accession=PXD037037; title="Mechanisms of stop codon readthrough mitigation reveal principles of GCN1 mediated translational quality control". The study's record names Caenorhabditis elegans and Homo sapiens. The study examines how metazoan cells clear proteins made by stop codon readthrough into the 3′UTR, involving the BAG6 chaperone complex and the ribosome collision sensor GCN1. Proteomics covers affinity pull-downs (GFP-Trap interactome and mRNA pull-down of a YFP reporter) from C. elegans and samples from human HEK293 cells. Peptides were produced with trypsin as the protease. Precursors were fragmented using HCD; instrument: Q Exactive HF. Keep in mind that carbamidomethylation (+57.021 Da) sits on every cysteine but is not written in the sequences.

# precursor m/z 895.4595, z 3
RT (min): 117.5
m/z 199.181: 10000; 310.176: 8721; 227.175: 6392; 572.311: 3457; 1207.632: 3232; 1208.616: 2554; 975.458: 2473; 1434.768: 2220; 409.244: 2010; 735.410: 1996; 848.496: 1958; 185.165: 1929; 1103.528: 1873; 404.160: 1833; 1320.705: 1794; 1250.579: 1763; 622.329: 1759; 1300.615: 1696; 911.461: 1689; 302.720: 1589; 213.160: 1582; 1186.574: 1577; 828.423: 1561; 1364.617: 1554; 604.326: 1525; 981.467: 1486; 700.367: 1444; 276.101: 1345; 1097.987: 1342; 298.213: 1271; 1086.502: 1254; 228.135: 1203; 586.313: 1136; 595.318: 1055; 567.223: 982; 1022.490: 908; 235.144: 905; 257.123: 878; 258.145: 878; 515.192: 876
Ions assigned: 199.181 a(2), 227.175 b(2), 228.135 int. NL, 257.123 int. QQ, 258.145 int. LGS, 276.101 int. QM(ox), 298.213 b(3), 310.176 y(2), 404.160 int. QM(ox)Q, 409.244 y(3), 567.223 int. M(ox)QQY, 572.311 y(4), 595.318 b(12)-H2O++, 604.326 b(12)++, 700.367 y(5), 735.410 b(7), 828.423 y(6), 848.496 b(8), 911.461 y(7)-CH4SO, 975.458 y(7), 1086.502 y(8)-NH3, 1103.528 y(8), 1207.632 b(12), 1250.579 y(9), 1320.705 b(13), 1364.617 y(10), 1434.768 b(14)
Interpretation: LLATQAHLGSTNLNFQM(ox)QQYVYK [secure, 99%]
Modified residues: oxidation on M17
Elemental formula: C120H186N32O36S
Calculated mass: 2683.3428 Da
Precursor mass error: +5.2 ppm
Bonds covered: 14 of 22
Protein: Small ribosomal subunit protein uS2 (rps-0, P46769)
Neutral mass: 2683.357 Da
Order not shown by the fragments: T4-H7, G9-N12, Y22-K23